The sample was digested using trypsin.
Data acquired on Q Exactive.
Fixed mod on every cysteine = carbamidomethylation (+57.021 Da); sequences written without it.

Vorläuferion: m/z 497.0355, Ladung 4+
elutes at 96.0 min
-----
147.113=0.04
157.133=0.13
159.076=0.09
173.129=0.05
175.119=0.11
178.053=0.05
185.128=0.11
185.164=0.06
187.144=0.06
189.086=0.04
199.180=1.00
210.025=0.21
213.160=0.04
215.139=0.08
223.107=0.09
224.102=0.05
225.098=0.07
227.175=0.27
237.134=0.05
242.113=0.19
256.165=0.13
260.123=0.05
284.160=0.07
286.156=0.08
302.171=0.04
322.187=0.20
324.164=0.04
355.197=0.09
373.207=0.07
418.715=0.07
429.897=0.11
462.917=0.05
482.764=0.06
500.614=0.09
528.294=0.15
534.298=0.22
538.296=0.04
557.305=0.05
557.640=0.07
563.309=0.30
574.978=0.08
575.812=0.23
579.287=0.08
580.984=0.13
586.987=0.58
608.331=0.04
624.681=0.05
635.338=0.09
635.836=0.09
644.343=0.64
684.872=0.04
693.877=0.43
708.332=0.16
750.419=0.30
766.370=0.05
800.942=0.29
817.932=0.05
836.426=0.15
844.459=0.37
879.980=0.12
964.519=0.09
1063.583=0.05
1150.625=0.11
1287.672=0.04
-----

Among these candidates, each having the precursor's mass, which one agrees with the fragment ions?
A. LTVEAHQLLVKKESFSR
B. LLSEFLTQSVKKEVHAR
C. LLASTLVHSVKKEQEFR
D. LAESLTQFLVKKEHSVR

Answer: C (LLASTLVHSVKKEQEFR).

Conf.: 99%
What each peak is:
175.119 y1
322.187 y2
579.287 y4
708.332 y5
836.426 y6
418.715 y6++
964.519 y7
482.764 y7++
1063.583 y8
355.197 y8+++
1150.625 y9
575.812 y9++
1287.672 y10
644.343 y10++
429.897 y10+++
693.877 y11++
462.917 y11+++
750.419 y12++
500.614 y12+++
800.942 y13++
534.298 y13+++
844.459 y14++
563.309 y14+++
879.980 y15++
586.987 y15+++
624.681 y16+++
227.175 b2
635.338 y10-H2O++
684.872 y11-H2O++
199.180 a2
157.133 internal LA-CO
159.076 internal AS
185.128 internal LA
185.164 internal LV-CO
187.144 internal TL-CO
189.086 internal ST
213.160 internal LV
215.139 internal TL
225.098 internal HS
237.134 internal VH
242.113 internal AST-H2O
260.123 internal AST
284.160 internal STL-H2O
302.171 internal STL
324.164 internal VHS
373.207 internal LAST
635.836 y10-H2O++ isotope